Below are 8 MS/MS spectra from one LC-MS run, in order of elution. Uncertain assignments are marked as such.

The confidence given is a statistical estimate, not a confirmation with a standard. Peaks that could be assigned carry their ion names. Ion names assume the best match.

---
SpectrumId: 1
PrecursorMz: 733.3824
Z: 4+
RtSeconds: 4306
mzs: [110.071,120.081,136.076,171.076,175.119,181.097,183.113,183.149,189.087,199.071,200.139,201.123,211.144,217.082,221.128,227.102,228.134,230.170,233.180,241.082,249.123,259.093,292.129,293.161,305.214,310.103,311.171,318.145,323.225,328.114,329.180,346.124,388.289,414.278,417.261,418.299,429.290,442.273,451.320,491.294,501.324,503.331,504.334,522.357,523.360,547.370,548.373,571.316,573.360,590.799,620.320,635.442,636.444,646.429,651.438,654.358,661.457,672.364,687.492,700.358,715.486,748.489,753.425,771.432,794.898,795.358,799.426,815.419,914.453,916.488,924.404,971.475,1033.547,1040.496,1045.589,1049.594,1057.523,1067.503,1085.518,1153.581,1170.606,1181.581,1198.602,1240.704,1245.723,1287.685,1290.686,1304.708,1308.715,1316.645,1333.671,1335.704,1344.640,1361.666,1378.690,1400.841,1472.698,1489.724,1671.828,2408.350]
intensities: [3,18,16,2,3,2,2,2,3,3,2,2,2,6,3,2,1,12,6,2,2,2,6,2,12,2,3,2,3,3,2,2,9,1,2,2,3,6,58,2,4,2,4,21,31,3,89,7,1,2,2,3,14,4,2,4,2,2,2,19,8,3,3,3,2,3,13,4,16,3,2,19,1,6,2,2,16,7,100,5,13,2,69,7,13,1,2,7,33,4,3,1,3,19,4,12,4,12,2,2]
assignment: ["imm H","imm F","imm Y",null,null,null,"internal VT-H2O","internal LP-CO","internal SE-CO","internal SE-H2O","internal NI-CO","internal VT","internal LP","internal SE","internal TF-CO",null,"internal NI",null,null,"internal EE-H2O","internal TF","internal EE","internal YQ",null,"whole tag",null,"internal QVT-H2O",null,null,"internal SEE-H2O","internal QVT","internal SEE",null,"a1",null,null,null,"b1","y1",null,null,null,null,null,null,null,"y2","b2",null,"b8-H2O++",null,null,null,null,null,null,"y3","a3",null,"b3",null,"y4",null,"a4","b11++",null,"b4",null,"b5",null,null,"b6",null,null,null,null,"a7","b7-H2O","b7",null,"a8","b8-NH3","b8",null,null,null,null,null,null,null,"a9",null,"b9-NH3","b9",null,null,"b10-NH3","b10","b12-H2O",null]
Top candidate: (+304.21)-HEEVDGNIYQVTFSEESLPK(+304.21) via the M+1 peak
Assignment confidence: 0.99
Elemental formula: C118[13C]14H203N27[15N]4O43
Matched intensity: 68%
Bond coverage: 15 of 19
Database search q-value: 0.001
Protein: Phosphatidylinositol 4,5-bisphosphate 5-phosphatase A (Inpp5j, Q9JMC1)

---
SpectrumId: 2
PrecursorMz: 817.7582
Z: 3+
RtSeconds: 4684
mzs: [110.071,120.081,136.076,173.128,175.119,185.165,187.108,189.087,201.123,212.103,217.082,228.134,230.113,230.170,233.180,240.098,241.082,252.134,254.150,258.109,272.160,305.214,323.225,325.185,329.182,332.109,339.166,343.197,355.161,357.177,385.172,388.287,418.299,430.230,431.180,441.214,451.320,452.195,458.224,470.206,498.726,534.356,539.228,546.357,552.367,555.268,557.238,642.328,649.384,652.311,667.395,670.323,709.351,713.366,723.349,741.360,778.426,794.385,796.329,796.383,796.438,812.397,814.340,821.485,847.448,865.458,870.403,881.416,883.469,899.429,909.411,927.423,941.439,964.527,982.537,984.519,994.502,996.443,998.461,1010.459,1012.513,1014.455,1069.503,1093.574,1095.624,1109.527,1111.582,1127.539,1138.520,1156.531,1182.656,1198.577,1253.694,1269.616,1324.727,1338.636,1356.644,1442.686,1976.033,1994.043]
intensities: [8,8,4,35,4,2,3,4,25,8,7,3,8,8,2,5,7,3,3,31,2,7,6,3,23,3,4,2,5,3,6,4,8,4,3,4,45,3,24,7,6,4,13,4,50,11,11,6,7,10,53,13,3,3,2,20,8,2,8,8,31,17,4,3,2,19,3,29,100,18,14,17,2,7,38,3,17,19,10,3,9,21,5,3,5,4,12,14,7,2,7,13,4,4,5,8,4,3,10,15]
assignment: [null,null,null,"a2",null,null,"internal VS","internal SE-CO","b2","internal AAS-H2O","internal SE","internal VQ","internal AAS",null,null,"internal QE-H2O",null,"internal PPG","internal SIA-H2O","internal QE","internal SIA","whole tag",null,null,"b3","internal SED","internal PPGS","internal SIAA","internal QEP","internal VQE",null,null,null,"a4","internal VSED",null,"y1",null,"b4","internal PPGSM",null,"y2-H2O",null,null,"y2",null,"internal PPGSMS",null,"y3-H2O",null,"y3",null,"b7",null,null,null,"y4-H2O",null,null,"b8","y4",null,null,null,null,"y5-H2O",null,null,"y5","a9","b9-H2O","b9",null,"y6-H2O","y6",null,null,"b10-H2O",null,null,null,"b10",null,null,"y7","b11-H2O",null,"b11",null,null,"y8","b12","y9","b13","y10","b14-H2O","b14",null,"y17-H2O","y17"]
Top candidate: TVQEPPGSMSIAASLVSEDTK(+304.21)
Assignment confidence: 0.99
Elemental formula: C98[13C]7H176N24[15N]2O38S
Matched intensity: 72%
Bond coverage: 17 of 20
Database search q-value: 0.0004
Protein: RAB11-binding protein RELCH (Relch, A0A8I5ZRA1)

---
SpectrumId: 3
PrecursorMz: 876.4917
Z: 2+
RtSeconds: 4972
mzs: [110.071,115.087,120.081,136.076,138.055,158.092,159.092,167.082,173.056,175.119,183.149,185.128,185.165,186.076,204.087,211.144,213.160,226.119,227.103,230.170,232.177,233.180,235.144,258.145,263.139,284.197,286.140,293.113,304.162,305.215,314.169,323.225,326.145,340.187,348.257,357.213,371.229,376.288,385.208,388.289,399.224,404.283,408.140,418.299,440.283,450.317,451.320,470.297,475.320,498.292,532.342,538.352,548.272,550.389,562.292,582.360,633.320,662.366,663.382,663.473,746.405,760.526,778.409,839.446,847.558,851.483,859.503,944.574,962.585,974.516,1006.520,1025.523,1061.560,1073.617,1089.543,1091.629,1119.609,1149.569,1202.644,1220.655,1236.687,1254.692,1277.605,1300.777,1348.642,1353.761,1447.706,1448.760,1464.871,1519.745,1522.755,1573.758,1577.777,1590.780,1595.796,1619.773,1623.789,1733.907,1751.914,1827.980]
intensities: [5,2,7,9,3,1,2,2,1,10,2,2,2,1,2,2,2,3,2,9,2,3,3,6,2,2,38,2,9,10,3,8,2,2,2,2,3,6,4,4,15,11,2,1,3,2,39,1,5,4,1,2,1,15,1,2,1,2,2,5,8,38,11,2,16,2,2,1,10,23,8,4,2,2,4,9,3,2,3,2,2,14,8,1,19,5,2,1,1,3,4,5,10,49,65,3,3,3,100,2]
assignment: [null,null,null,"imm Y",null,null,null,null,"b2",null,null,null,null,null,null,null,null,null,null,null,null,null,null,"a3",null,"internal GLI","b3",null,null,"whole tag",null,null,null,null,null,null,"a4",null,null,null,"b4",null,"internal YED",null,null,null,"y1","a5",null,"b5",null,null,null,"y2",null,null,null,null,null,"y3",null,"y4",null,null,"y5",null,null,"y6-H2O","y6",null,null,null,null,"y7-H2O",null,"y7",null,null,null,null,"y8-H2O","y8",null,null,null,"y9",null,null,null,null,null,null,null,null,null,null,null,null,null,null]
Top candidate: DGLIVYEDSPLVK(+304.21)
Assignment confidence: 0.99
Elemental formula: C74[13C]7H131N15[15N]2O25
Matched intensity: 33%
Bond coverage: 11 of 12
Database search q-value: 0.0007

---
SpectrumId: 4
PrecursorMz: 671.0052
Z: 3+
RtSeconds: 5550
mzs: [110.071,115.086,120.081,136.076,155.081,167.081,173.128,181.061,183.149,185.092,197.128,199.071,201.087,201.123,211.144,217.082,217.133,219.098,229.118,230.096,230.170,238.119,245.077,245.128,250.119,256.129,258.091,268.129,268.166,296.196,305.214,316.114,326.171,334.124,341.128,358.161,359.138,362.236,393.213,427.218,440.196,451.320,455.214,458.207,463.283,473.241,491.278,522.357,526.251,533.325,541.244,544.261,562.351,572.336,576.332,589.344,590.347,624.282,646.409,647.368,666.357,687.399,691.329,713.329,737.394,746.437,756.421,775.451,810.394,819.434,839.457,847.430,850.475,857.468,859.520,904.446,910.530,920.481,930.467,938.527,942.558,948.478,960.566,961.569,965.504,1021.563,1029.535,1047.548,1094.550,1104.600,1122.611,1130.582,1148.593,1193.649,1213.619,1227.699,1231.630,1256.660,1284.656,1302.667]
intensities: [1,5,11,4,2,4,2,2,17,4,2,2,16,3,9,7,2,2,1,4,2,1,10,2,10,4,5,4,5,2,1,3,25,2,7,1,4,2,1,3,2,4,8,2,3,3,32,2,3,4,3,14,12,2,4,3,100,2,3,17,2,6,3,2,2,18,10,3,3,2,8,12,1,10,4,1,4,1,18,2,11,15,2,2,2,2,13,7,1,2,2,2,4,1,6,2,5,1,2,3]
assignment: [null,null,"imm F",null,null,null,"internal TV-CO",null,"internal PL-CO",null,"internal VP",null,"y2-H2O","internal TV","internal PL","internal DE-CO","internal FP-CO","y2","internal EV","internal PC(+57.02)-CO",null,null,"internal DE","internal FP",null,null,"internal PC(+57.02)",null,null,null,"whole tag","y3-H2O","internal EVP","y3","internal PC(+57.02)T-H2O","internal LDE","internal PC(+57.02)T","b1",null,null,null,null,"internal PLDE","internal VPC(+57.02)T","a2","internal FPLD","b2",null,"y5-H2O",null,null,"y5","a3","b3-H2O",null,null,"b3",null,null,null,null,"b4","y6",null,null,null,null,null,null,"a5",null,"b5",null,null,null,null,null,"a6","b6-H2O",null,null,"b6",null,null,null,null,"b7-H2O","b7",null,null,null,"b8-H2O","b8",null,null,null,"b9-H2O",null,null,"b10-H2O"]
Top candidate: (+304.21)-GEVPC(+57.02)TVTTAFPLDEA
Assignment confidence: 0.99
Elemental formula: C82[13C]7H140N18[15N]2O30S
Matched intensity: 67%
Bond coverage: 12 of 15
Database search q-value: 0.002

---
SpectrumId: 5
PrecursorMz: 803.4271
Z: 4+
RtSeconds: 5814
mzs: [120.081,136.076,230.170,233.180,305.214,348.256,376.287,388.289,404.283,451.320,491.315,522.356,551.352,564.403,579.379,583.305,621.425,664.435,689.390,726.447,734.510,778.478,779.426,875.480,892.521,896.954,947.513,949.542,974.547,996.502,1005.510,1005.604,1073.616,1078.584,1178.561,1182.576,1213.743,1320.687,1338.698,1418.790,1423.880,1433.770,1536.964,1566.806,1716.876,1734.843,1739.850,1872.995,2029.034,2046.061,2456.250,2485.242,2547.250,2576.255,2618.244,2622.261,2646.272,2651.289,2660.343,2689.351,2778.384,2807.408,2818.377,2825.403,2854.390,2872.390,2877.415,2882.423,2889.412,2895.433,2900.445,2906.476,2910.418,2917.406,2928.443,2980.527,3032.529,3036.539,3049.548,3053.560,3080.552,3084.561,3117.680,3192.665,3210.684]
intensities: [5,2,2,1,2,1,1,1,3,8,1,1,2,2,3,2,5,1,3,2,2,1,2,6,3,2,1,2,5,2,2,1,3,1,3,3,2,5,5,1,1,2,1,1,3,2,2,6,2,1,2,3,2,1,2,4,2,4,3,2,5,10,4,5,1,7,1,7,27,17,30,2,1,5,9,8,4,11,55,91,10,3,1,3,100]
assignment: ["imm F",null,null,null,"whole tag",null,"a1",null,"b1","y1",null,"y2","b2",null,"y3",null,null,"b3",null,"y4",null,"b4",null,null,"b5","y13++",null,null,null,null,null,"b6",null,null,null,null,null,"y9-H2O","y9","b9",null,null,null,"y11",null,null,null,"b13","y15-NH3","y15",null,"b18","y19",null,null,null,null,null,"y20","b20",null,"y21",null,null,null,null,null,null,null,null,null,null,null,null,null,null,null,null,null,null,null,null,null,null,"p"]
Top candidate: (+304.21)-VFLNNLC(+57.02)PRPEIDNIFSEFGAK(+304.21), carrying a sodium ion in place of a proton (+21.982 Da) at an undetermined site
Assignment confidence: 0.40

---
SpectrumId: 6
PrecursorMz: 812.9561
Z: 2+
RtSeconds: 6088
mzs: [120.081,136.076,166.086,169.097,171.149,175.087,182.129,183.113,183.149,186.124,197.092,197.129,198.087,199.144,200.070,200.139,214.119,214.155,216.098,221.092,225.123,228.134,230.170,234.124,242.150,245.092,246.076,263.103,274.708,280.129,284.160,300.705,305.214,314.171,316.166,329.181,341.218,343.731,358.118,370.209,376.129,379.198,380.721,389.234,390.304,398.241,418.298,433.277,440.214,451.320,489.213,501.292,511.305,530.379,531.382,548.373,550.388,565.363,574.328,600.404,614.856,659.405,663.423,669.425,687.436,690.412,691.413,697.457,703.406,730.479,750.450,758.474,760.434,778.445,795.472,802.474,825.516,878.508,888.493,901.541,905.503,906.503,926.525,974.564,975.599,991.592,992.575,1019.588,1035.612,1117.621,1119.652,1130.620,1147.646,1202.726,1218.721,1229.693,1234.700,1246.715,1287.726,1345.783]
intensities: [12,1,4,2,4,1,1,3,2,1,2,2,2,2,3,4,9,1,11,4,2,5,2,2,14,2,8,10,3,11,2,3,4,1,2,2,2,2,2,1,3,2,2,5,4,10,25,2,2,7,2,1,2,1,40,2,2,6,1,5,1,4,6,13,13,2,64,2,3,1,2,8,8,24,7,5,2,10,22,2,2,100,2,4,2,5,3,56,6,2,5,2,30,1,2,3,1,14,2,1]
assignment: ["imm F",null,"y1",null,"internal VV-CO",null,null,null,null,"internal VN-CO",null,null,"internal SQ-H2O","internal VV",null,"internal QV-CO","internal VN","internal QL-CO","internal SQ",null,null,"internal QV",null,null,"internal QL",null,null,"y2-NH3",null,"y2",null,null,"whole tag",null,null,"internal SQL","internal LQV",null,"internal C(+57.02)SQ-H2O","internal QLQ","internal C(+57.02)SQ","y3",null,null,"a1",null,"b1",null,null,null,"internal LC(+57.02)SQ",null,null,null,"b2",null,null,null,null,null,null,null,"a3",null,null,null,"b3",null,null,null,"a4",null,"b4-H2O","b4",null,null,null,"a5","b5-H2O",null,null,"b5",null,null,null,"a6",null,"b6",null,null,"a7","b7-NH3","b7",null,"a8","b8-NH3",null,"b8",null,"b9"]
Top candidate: (+304.21)-LLC(+57.02)SQLQVVNF
Assignment confidence: 0.99
Elemental formula: C67[13C]7H122N16[15N]2O20S
Matched intensity: 74%
Bond coverage: 10 of 10
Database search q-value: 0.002

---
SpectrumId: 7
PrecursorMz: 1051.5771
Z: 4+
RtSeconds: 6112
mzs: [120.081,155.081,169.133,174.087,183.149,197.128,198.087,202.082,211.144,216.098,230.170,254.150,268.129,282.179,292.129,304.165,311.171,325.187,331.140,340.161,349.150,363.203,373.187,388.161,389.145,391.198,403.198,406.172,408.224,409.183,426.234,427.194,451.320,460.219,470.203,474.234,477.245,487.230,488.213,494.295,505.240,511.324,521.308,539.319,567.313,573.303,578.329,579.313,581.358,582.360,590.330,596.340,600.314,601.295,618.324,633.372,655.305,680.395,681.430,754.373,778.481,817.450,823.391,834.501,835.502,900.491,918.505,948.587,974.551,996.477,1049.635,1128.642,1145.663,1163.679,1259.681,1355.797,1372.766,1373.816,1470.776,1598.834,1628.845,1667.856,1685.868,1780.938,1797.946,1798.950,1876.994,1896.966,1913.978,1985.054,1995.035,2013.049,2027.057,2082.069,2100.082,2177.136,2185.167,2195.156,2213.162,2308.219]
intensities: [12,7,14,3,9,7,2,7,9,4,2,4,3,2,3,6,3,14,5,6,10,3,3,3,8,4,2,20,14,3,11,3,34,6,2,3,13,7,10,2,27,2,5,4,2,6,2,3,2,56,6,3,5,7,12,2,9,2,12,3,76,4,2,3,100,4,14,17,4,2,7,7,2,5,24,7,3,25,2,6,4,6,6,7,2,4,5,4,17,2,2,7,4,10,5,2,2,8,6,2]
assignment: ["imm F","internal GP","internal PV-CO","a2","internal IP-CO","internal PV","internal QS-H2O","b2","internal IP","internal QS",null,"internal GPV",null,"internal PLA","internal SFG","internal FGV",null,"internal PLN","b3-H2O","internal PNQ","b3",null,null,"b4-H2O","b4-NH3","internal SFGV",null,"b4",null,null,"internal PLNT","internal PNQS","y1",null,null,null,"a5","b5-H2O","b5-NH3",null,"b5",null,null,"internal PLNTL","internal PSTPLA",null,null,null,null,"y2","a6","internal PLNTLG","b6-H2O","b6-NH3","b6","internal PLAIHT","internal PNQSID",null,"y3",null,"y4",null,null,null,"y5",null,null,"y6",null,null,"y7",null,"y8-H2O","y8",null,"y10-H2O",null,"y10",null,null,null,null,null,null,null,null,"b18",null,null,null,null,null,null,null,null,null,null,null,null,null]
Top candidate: NSFGVIPSTPLAIHTPLMPNQSIDVSLPLNTLGPVMK(+304.21)
Assignment confidence: 0.90
Elemental formula: C184[13C]7H313N45[15N]2O54S2
Matched intensity: 72%
Bond coverage: 15 of 36
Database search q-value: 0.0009
Protein: AP-2 complex subunit beta (Ap2b1, P62944)

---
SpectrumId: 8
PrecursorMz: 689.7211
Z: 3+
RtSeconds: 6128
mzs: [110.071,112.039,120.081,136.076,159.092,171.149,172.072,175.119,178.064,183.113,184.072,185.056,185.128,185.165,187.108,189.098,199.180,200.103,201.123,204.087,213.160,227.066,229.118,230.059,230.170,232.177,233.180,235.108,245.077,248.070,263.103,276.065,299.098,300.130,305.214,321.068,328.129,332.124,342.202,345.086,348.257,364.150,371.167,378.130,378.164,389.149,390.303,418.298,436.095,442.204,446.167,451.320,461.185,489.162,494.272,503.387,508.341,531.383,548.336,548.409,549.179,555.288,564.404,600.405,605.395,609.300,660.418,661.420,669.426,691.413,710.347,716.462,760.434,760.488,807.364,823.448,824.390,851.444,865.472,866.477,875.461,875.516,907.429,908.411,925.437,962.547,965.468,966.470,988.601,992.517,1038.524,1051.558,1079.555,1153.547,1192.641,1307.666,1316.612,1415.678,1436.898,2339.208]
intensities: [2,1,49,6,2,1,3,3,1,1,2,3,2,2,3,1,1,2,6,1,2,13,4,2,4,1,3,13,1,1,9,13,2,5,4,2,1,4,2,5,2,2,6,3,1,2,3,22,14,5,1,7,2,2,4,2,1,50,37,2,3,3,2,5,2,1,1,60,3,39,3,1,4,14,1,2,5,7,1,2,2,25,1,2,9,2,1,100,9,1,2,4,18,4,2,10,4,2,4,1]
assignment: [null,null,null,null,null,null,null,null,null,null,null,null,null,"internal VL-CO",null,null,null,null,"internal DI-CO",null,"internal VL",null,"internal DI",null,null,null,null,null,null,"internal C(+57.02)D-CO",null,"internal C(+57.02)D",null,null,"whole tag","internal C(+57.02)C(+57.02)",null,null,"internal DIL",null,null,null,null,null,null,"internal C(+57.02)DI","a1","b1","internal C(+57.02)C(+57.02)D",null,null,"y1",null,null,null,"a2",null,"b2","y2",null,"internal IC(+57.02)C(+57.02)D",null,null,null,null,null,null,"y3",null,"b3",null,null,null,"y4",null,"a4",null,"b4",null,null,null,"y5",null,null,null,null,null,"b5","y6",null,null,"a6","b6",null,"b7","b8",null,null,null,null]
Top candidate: (+304.21)-LIC(+57.02)C(+57.02)DILDVLD(-18.01)K(+304.21)
Assignment confidence: 0.90
Elemental formula: C79[13C]14H157N17[15N]4O26S2
Matched intensity: 65%
Bond coverage: 11 of 11
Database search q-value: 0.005
Protein: 14-3-3 protein epsilon (Ywhae, P62260)

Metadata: The sample is from Rattus norvegicus. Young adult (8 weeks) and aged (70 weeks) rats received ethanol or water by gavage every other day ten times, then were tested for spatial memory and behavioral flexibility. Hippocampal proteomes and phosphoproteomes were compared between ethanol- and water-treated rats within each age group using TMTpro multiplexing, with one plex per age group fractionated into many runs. Sample conditions: material: hippocampus; time: young adult (8 weeks old at start); tmt mix: ethanol gavage and water gavage rats; fraction: 15. The peptides come from proteins digested with trypsin. For these measurements the instrument was Q Exactive HF.